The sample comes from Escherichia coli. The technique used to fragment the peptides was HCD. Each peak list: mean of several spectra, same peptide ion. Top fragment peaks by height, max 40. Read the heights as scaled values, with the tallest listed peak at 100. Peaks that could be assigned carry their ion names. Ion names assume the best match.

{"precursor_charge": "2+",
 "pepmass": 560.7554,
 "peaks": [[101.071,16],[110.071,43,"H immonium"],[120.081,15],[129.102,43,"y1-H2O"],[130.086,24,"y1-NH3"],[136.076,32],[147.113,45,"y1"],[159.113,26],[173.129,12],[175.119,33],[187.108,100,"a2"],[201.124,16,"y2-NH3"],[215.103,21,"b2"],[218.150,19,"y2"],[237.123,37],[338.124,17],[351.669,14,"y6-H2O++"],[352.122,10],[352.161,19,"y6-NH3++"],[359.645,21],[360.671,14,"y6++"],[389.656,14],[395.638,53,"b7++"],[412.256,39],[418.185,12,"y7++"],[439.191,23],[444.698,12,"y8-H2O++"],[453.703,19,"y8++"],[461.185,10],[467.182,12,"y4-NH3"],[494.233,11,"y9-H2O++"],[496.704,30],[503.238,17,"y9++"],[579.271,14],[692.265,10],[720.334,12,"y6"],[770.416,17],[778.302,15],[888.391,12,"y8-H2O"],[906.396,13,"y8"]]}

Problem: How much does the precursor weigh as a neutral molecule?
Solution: Result 1119.496 Da; calc: (m/z − 1.00728) × 2.

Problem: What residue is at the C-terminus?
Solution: It is lysine (K).

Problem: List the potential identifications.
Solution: DVADVHDIAK + a potassium ion in place of a proton (+37.956 Da) (site open), 0.99

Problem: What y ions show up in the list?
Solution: y1, y2, y6, y7, y8 and y9.

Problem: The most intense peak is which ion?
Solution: m/z 187.108 is identified as a2, representing the first 2 residues (DV), charge 1+, minus CO.

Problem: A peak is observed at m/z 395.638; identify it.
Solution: m/z 395.638 corresponds to b7++, i.e. the first 7 residues (DVADVHD), charge 2+.